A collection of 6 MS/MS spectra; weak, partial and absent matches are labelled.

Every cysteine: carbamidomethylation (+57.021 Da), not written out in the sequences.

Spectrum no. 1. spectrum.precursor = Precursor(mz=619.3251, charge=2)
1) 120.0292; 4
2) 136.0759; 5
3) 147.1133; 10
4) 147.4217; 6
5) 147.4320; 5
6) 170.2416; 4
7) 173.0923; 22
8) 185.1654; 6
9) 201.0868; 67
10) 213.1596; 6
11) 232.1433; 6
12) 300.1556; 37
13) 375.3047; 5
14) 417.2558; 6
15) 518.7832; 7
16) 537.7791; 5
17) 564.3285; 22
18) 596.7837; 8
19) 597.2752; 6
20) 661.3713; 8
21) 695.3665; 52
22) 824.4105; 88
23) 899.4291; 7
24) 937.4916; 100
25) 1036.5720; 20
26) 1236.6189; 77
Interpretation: AEVLEMFNRK as its M+1 isotope
Match probability: 0.99
Modified residues: none; Formula: C54H89N15O16S; Calculated monoisotopic mass: 1235.6332 Da; Share of listed intensity explained: 75%; Precursor neutral mass: 1236.636 Da (M+1 peak)
Assignments:
m/z 147.1133: y1
m/z 417.2558: y3
m/z 564.3285: y4
m/z 695.3665: y5
m/z 824.4105: y6
m/z 937.4916: y7
m/z 1036.5720: y8
m/z 518.7832: y8^2
m/z 201.0868: b2
m/z 300.1556: b3
m/z 173.0923: a2
m/z 185.1654: int VL-28
m/z 213.1596: int VL

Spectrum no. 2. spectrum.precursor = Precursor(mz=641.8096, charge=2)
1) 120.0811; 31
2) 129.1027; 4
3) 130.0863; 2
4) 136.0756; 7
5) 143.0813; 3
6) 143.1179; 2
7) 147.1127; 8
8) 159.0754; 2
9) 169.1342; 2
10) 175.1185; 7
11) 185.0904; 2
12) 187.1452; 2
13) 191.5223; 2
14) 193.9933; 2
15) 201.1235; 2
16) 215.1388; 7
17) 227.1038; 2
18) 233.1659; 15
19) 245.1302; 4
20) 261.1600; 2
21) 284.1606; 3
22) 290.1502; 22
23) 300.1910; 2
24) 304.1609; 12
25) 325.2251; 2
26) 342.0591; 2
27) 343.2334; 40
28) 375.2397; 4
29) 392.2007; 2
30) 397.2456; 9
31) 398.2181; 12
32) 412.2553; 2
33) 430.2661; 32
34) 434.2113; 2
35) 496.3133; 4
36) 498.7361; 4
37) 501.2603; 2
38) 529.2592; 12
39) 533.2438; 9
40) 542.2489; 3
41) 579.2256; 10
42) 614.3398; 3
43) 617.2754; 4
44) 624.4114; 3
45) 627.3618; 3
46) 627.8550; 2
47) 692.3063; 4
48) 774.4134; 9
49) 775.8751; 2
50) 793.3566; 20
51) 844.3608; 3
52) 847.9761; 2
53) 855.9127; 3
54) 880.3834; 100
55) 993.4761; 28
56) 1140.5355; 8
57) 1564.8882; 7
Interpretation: AAFISTICDER
Match probability: 0.99
Modified residues: only the fixed ones; Formula: C54H87N15O19S; Calculated monoisotopic mass: 1281.6023 Da; Precursor error: +1.8 ppm; Share of listed intensity explained: 55%; Precursor neutral mass: 1281.605 Da; Specificity: one end was not made by the enzyme
Assignments:
m/z 175.1185: y1
m/z 304.1609: y2
m/z 579.2256: y4
m/z 692.3063: y5
m/z 793.3566: y6
m/z 880.3834: y7
m/z 993.4761: y8
m/z 1140.5355: y9
m/z 143.0813: b2
m/z 290.1502: b3
m/z 187.1452: int TI-28
m/z 201.1235: int IS
m/z 215.1388: int TI
m/z 233.1659: int FI-28
m/z 261.1600: int FI
m/z 120.0811: immonium F

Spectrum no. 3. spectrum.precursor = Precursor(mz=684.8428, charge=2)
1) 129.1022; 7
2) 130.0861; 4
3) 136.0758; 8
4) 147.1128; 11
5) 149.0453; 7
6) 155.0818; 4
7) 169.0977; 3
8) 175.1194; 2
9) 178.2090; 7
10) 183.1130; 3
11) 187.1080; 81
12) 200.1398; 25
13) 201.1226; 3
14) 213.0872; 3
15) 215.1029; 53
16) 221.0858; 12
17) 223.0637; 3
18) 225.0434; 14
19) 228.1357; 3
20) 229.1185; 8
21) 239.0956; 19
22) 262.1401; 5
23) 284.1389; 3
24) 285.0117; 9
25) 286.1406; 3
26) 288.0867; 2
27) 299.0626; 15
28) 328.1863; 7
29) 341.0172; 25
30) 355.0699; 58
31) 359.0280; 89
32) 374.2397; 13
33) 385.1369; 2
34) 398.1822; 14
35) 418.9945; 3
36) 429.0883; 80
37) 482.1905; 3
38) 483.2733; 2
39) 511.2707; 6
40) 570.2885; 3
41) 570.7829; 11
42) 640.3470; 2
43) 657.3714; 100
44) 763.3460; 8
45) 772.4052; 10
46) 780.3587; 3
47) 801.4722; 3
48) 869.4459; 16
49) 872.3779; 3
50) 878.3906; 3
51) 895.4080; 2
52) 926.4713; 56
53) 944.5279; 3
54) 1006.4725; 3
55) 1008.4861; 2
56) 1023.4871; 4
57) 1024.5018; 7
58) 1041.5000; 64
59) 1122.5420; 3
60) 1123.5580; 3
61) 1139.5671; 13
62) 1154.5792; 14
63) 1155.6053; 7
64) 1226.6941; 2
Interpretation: DVLDGPDPWNIK
Match probability: 0.99
Modified residues: none; Formula: C62H93N15O20; Calculated monoisotopic mass: 1367.6721 Da; Precursor error: -0.8 ppm; Share of listed intensity explained: 53%; From protein: Uncharacterized protein LOC113502437 (LOC113502437, A0A7E5WHG6); Location: 21-32; Species: Trichoplusia ni; Precursor neutral mass: 1367.671 Da; Specificity: one end was not made by the enzyme
Assignments:
m/z 147.1128: y1
m/z 374.2397: y3
m/z 657.3714: y5
m/z 772.4052: y6
m/z 869.4459: y7
m/z 926.4713: y8
m/z 1041.5000: y9
m/z 1154.5792: y10
m/z 215.1029: b2
m/z 328.1863: b3
m/z 129.1022: y1-18
m/z 130.0861: y1-17
m/z 640.3470: y5-17
m/z 1023.4871: y9-18
m/z 187.1080: a2
m/z 155.0818: int GP
m/z 200.1398: int NI-28
m/z 201.1226: int LD-28
m/z 213.0872: int PD
m/z 228.1357: int NI
m/z 229.1185: int LD
m/z 284.1389: int PW
m/z 286.1406: int LDG
m/z 385.1369: int DGPD
m/z 398.1822: int PWN

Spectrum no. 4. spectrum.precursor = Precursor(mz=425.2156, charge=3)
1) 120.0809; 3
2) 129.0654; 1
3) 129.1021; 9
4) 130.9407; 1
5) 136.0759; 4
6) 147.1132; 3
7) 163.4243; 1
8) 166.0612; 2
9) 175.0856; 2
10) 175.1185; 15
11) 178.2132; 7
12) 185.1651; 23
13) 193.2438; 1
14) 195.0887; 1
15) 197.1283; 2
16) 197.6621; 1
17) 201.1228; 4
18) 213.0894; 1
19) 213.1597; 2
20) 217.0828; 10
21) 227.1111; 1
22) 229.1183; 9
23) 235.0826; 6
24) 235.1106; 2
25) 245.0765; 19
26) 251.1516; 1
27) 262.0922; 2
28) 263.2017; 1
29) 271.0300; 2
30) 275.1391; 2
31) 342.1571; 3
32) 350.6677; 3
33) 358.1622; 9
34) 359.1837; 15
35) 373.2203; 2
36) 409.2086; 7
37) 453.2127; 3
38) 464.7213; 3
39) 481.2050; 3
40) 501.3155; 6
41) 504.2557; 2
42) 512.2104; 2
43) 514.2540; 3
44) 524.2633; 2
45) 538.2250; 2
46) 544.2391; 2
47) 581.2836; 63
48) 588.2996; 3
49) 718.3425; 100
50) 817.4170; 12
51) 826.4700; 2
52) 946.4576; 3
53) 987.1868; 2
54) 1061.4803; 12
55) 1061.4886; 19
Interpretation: VIDEVHGFW(+15.99)R
Match probability: 0.75
Precursor neutral mass: 1272.625 Da
Assignments:
m/z 175.1185: y1
m/z 524.2633: y3
m/z 581.2836: y4
m/z 718.3425: y5
m/z 817.4170: y6
m/z 409.2086: y6^2
m/z 946.4576: y7
m/z 1061.4803: y8
m/z 213.1597: b2
m/z 359.1837: y2-18
m/z 464.7213: y7-18^2
m/z 185.1651: a2
m/z 195.0887: int HG
m/z 201.1228: int ID-28
m/z 217.0828: int DE-28
m/z 229.1183: int ID
m/z 245.0765: int DE
m/z 342.1571: int HGF
m/z 358.1622: int IDE
m/z 481.2050: int DEVH
m/z 120.0809: immonium F

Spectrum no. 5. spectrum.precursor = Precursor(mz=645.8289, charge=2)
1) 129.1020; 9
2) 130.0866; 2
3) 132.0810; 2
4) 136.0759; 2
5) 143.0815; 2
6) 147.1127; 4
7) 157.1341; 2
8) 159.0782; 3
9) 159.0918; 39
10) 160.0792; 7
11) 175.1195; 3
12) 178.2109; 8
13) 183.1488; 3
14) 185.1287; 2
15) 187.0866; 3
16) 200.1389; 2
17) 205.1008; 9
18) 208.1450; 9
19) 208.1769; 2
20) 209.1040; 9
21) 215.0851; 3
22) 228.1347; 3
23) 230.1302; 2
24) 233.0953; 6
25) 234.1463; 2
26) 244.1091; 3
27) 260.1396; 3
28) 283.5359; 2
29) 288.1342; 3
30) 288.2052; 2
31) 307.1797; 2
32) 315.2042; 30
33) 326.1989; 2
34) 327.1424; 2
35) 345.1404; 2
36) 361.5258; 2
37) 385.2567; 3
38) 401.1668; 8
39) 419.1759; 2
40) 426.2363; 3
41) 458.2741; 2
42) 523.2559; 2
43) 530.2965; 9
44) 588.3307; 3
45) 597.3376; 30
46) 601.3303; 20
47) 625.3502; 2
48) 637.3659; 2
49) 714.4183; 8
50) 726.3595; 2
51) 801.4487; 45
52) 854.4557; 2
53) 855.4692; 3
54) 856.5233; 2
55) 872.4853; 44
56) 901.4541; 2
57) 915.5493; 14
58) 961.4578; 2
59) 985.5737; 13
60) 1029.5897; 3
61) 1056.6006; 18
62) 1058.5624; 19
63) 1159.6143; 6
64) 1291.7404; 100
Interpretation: MTWASIASQPAK
Match probability: 0.99
Modified residues: none; Formula: C57H91N15O17S; Calculated monoisotopic mass: 1289.6438 Da; Precursor error: -0.4 ppm; Share of listed intensity explained: 51%; Precursor neutral mass: 1289.643 Da
Assignments:
m/z 147.1127: y1
m/z 315.2042: y3
m/z 530.2965: y5
m/z 601.3303: y6
m/z 714.4183: y7
m/z 801.4487: y8
m/z 872.4853: y9
m/z 1058.5624: y10
m/z 1159.6143: y11
m/z 233.0953: b2
m/z 419.1759: b3
m/z 129.1020: y1-18
m/z 130.0866: y1-17
m/z 200.1389: y2-18
m/z 426.2363: y4-17
m/z 855.4692: y9-17
m/z 215.0851: b2-18
m/z 401.1668: b3-18
m/z 205.1008: a2
m/z 157.1341: int IA-28
m/z 159.0782: int AS
m/z 185.1287: int IA
m/z 260.1396: int TW-28
m/z 288.1342: int TW
m/z 159.0918: immonium W

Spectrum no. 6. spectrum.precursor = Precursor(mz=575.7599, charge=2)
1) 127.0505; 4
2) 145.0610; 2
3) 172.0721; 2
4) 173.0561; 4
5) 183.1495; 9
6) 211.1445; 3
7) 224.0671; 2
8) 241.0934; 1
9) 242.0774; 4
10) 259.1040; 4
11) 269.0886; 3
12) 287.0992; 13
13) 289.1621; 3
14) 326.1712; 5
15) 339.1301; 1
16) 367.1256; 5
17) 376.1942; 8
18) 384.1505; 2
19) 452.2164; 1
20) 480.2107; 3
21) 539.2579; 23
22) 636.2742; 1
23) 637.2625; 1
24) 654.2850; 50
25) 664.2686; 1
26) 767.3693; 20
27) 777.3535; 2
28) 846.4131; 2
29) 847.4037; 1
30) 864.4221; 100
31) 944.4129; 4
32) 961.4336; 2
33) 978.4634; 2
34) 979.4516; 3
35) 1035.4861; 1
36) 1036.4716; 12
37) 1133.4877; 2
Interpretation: N(+0.98)GNPIDYSGGR
Match probability: 0.85
Other candidates: NGN(+0.98)PIDYSGGR (prob. 0.05)
The site of the modification is ambiguous.
Modified residues: deamidation on N1; Formula: C47H71N15O19; Calculated monoisotopic mass: 1149.5051 Da; Precursor error: +0.2 ppm; Share of listed intensity explained: 88%; From protein: Protein disulfide-isomerase (LOC113501048, A0A7E5WAY7); Location: 107-117; Species: Trichoplusia ni; Precursor neutral mass: 1149.505 Da
Assignments, assuming the first:
m/z 289.1621: y3
m/z 376.1942: y4
m/z 539.2579: y5
m/z 654.2850: y6
m/z 767.3693: y7
m/z 864.4221: y8
m/z 978.4634: y9
m/z 1035.4861: y10
m/z 173.0561: b2
m/z 287.0992: b3
m/z 384.1505: b4
m/z 636.2742: y6-18
m/z 637.2625: y6-17
m/z 846.4131: y8-18
m/z 847.4037: y8-17
m/z 961.4336: y9-17
m/z 269.0886: b3-18
m/z 367.1256: b4-17
m/z 480.2107: b5-17
m/z 145.0610: a2
m/z 259.1040: a3
m/z 172.0721: int GN
m/z 183.1495: int PI-28
m/z 211.1445: int PI
m/z 326.1712: int PID

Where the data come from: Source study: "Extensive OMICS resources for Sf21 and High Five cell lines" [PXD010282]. The study's record names Spodoptera frugiperda and Trichoplusia ni. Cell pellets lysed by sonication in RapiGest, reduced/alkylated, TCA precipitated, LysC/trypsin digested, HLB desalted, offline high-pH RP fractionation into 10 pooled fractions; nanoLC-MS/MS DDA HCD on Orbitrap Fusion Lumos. The protein sample was treated with trypsin for digestion. The peak lists were processed by MaxQuant, which moves fragments of known charge to their 1+ m/z.